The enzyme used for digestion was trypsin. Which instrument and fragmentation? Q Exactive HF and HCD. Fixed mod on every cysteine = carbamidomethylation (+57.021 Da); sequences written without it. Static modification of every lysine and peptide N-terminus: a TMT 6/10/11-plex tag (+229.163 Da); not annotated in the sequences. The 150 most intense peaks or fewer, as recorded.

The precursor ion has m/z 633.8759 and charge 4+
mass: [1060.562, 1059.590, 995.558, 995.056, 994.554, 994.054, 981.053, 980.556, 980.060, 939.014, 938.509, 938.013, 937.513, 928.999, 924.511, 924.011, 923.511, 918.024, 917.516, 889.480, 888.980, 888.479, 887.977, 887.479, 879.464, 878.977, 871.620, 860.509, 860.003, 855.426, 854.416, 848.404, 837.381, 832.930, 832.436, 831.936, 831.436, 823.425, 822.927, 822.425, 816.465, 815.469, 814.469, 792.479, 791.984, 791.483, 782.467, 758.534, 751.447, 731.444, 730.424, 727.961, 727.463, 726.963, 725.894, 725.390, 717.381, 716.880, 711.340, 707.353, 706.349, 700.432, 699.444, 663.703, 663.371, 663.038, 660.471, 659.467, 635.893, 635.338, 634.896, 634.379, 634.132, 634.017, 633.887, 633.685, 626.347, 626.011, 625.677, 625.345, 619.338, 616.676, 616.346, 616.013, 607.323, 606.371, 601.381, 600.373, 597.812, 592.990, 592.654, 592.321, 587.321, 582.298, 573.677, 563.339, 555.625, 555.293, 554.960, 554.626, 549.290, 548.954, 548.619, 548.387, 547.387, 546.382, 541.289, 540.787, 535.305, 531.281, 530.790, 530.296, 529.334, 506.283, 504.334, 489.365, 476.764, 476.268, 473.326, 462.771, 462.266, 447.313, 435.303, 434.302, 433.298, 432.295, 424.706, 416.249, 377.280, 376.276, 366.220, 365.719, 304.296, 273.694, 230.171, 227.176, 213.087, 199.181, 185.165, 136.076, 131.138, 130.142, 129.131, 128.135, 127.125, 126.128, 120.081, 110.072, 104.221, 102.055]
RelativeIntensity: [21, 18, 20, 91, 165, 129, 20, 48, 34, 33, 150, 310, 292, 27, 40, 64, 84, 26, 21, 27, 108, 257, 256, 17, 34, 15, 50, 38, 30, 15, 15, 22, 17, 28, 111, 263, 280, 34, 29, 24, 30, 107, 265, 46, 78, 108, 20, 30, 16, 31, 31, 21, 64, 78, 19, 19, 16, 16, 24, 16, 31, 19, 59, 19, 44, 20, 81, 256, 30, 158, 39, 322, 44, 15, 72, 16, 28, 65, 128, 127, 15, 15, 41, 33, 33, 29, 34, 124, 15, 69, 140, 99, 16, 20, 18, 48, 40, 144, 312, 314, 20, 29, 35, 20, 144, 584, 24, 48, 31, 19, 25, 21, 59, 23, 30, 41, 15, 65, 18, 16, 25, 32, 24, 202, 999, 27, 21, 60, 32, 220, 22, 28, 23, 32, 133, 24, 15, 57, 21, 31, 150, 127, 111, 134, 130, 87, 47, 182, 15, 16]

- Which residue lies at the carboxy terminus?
  K (lysine).

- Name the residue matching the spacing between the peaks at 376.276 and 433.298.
  The gap is 57.022, which matches glycine (G), residue mass 57.021.

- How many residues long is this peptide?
  18 amino acid residues.

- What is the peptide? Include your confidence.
  WLAVDHENVRPDIVLLGK
Confidence: 0.99

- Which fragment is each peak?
  102.055 → immonium E
110.072 → immonium H
126.128 → reporter
127.125 → reporter
128.135 → reporter
129.131 → reporter
130.142 → reporter
131.138 → reporter
199.181 → internal-LL-CO
213.087 → internal-PD
227.176 → internal-LL
230.171 → whole tag
273.694 → y3²⁺
376.276 → y1
377.280 → y1+i
416.249 → b1
433.298 → y2
434.302 → y2+i
435.303 → y2+2i
476.268 → b6²⁺
529.334 → b2
540.787 → b7²⁺
541.289 → b7²⁺+i
546.382 → y3
547.387 → y3+i
548.387 → y3+2i
554.626 → b12³⁺
554.960 → b12³⁺+i
555.293 → b12³⁺+2i
555.625 → b12³⁺+3i
573.677 → y13³⁺
592.321 → b13³⁺
592.654 → b13³⁺+i
592.990 → b13³⁺+2i
597.812 → b8²⁺
600.373 → b3
601.381 → b3+i
625.345 → b14³⁺
625.677 → b14³⁺+i
626.011 → b14³⁺+2i
626.347 → b14³⁺+3i
659.467 → y4
660.471 → y4+i
663.038 → b15³⁺
663.371 → b15³⁺+i
663.703 → b15³⁺+2i
699.444 → b4
716.880 → b10-NH3²⁺
717.381 → b10-NH3²⁺+i
725.390 → b10²⁺
725.894 → b10²⁺+i
726.963 → y11²⁺
727.463 → y11²⁺+i
727.961 → y11²⁺+2i
758.534 → y5
791.483 → y12²⁺
791.984 → y12²⁺+i
792.479 → y12²⁺+2i
814.469 → b5
815.469 → b5+i
816.465 → b5+2i
822.425 → b12-H2O²⁺
822.927 → b12-NH3²⁺
823.425 → b12-NH3²⁺+i
831.436 → b12²⁺
831.936 → b12²⁺+i
832.436 → b12²⁺+2i
860.003 → y13²⁺
860.509 → y13²⁺+i
871.620 → y6
878.977 → b13-H2O²⁺
879.464 → b13-NH3²⁺
887.977 → b13²⁺
888.479 → b13²⁺+i
888.980 → b13²⁺+2i
889.480 → b13²⁺+3i
917.516 → y14²⁺
918.024 → y14²⁺+i
928.999 → b14-NH3²⁺
937.513 → b14²⁺
938.013 → b14²⁺+i
938.509 → b14²⁺+2i
939.014 → b14²⁺+3i
994.054 → b15²⁺
994.554 → b15²⁺+i
995.056 → b15²⁺+2i
995.558 → b15²⁺+3i